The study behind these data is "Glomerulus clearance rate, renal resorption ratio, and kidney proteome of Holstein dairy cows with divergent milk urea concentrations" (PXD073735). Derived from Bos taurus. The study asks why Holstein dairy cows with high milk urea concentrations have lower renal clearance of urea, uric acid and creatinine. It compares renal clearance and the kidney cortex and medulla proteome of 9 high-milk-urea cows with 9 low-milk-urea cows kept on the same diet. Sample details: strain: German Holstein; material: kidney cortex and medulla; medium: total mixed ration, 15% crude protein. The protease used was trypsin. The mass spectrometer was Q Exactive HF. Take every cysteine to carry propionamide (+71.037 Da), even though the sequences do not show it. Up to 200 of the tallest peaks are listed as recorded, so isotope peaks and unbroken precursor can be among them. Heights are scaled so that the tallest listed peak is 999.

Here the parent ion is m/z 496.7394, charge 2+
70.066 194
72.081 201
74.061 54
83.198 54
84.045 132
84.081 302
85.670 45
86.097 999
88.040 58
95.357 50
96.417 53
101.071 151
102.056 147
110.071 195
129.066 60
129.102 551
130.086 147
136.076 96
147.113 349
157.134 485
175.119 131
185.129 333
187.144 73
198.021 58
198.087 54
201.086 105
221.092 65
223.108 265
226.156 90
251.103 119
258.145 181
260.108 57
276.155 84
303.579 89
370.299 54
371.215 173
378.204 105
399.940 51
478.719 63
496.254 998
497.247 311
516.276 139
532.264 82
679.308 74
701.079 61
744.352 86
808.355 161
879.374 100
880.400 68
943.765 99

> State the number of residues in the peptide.
The peptide has 8 residues.

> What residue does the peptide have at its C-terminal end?
Lysine, written K.

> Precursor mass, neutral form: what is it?
The m/z less the proton mass (1.00728), all multiplied by 2, is 991.464 Da.

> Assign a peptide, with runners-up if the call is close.
LAEM(ox)QQEK, probability 99%

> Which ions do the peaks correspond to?
imm. E-H2O = 84.045, imm. K-NH3 = 84.081, imm. L/I = 86.097, imm. Q = 101.071, imm. E = 102.056, y1-H2O = 129.102, y1-NH3 = 130.086, y1 = 147.113, a2 = 157.134, b2 = 185.129, AE internal = 201.086, y2-H2O = 258.145, y2 = 276.155, y5 = 679.308, y6-CH4SO = 744.352, y6 = 808.355

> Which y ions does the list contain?
y1, y2, y5 and y6.